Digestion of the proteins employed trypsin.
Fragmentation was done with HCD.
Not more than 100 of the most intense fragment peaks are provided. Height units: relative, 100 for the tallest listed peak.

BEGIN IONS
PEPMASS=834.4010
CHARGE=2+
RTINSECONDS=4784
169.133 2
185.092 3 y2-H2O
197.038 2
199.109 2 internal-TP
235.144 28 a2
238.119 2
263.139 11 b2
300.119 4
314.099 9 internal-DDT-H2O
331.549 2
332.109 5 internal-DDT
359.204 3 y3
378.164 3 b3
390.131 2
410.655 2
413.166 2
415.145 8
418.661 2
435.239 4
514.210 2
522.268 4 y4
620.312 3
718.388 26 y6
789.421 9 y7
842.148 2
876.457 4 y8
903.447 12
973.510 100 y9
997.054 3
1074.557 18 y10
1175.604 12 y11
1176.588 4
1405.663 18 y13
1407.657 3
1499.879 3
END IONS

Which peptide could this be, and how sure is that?
1) YVDDTTPSAPVYRPS (99%)

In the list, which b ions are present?
b2 and b3.